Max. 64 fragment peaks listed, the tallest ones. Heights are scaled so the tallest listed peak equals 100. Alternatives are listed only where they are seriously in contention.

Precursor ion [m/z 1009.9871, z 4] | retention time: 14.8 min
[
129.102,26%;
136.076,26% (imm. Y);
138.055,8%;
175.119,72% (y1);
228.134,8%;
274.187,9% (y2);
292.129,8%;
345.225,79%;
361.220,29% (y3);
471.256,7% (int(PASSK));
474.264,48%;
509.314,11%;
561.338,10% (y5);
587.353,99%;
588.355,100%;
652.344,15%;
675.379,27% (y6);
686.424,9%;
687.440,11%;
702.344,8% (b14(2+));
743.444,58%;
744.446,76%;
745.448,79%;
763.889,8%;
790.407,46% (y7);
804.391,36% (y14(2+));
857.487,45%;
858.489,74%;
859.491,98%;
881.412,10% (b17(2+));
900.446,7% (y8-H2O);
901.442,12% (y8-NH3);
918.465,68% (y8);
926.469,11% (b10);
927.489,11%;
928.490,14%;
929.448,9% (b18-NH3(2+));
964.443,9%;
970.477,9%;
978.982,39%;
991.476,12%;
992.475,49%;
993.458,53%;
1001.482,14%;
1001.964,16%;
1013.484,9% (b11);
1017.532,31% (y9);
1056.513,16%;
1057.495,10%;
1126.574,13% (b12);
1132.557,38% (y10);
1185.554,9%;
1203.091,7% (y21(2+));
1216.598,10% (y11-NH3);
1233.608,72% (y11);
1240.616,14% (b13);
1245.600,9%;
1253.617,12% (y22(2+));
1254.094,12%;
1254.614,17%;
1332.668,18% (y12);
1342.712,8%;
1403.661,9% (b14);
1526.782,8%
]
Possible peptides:
* GDSPASSKPVSINYQTEIDKPSQM(+15.99)QVTDVQDNSISVR (confidence 99%)
Chemical formula: C168H274N48O65S
Calculated mass: 4035.9331 Da
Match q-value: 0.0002
Observed mass: 4035.919 Da
Order not fixed by the main ion series: G1-V10, I18-Q23, M24-Q25, S33-I34

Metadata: Conditions of this sample: strain: H9c2. The enzyme used for digestion was trypsin. Fragmentation: HCD.